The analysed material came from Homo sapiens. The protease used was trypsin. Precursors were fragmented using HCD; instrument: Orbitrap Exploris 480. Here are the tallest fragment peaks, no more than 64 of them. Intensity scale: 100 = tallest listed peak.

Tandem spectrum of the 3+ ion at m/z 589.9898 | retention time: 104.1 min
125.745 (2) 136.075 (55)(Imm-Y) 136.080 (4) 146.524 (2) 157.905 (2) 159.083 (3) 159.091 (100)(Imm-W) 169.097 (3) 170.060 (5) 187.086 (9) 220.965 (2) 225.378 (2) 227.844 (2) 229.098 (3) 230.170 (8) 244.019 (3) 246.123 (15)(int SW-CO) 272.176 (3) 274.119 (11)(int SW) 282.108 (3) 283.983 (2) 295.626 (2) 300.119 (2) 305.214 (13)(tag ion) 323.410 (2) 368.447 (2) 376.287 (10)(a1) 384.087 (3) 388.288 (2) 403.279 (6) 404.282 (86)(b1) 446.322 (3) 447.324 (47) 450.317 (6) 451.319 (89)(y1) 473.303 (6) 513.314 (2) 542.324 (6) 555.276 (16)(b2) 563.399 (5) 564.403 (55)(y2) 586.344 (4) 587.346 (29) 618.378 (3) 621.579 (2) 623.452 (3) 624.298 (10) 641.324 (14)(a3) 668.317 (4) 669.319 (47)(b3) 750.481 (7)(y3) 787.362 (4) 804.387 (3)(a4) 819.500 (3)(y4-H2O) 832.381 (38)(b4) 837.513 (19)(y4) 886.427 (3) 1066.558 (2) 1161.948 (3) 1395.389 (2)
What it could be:
* [TMTpro]-VC[Trioxidation]NYVSWIK[TMTpro]: 0.90
PTMs: a TMTpro tag on the N-terminus, trioxidation on C2 and a TMTpro tag on K9 | Elemental formula: C68[13C]14H128N14[15N]4O22S | Calculated mass: 1766.9522 Da | Share of listed intensity explained: 72% | Cleavages seen: 8 of 8 | Protein: Serine protease 1 (PRSS1, P00760) | Protein's organism: Bos taurus | Neutral mass: 1766.948 Da